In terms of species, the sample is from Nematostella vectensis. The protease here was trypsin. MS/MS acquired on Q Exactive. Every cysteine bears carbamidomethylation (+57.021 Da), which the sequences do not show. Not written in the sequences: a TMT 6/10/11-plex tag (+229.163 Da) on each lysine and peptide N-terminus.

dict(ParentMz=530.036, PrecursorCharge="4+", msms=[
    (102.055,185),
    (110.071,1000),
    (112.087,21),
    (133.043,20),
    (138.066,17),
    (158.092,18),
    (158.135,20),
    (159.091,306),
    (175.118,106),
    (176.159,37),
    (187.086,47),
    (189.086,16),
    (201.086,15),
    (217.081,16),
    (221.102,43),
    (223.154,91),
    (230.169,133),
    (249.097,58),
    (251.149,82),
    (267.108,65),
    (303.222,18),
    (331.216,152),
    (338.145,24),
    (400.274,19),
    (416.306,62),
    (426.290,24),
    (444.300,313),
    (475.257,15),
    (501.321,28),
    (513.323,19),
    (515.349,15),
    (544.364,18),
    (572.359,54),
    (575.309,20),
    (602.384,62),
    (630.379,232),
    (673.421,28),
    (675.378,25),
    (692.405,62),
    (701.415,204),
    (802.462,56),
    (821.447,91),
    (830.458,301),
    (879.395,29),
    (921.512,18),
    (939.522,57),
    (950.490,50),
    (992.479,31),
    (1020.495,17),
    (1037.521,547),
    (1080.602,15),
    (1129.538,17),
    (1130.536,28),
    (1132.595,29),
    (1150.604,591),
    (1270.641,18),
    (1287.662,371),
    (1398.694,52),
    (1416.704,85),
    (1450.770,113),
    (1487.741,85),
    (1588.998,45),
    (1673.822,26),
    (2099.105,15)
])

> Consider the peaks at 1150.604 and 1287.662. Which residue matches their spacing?
The distance between the peaks is 137.058, which fits the residue mass of histidine (H), 137.059.

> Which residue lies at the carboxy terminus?
Arginine, R.

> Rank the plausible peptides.
- TIWAEHLSEECKR | 0.99

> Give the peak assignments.
- E immonium, 102.055
- H immonium, 110.071
- R-17 immonium, 112.087
- C(cam) immonium, 133.043
- y1-17, 158.092
- W immonium, 159.091
- y1, 175.118
- SE-28 internal, 189.086
- AE internal, 201.086
- SE internal, 217.081
- HL-28 internal, 223.154
- intact tag, 230.169
- EH-18 internal, 249.097
- HL internal, 251.149
- EH internal, 267.108
- a1, 303.222
- b1, 331.216
- AEH internal, 338.145
- a2, 416.306
- b2-18, 426.290
- b2, 444.300
- b6-18^2, 475.257
- y2-17, 515.349
- b8-18^2, 575.309
- a3, 602.384
- b3, 630.379
- a4, 673.421
- y3-17, 675.378
- y3, 692.405
- b4, 701.415
- a5, 802.462
- y4, 821.447
- b5, 830.458
- y5, 950.490
- y6-17, 1020.495
- y6, 1037.521
- b7, 1080.602
- y7-18, 1132.595
- y7, 1150.604
- y8-17, 1270.641
- y8, 1287.662
- y9-18, 1398.694
- y9, 1416.704
- y10, 1487.741
- y11, 1673.822

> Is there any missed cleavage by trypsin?
Number missed: 1, directly after K12.

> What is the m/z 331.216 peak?
It is b1 at m/z 331.216: the first residue (T), charge 1+.

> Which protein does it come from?
60S ribosomal protein L3 (NEMVEDRAFT_v1g237519, A7SU78), residues 104 to 116; the same sequence is also encoded elsewhere (other genes: 1).

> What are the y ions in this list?
y1, y3, y4, y5, y6, y7, y8, y9, y10 and y11.